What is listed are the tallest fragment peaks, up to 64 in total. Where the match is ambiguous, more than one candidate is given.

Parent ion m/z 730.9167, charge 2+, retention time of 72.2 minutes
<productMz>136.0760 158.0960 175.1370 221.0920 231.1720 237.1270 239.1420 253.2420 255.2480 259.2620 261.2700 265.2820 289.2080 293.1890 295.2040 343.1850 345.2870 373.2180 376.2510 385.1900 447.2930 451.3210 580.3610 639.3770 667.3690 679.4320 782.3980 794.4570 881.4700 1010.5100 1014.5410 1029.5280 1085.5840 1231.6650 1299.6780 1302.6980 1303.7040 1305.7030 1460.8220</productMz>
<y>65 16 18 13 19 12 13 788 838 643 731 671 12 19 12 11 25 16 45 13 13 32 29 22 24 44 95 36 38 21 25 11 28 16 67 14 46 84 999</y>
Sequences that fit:
  [TMTpro]-AAGYDVEK[TMTpro] 0.90
Modified residues: a TMTpro tag on the N-terminus and a TMTpro tag on K8; Theoretical neutral mass: 1459.8168 Da; Precursor error: +1.4 ppm; Share of listed intensity explained: 27%; Bond coverage: 6 of 7; Neutral mass: 1459.819 Da; Peptide ends: one end was not made by the enzyme; Residues whose order the peaks leave open: G3-Y4
Peak annotations: 136.0760 Imm-Y, 376.2510 b1, 447.2930 b2, 451.3210 y1, 580.3610 y2, 639.3770 a4, 667.3690 b4, 679.4320 y3, 782.3980 b5, 794.4570 y4, 881.4700 b6, 1010.5100 b7, 1014.5410 y6, 1085.5840 y7, 1460.8220 precursor

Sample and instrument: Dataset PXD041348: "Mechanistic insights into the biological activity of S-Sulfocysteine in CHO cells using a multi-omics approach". Organism: Cricetulus griseus. Conditions of this sample: run type: fraction series; strain: CHO-K1 GS; material: cells; extract: tryptic peptides, high pH reversed-phase fraction; fraction: fraction 2. The protease here was trypsin. Measured on timsTOF Pro.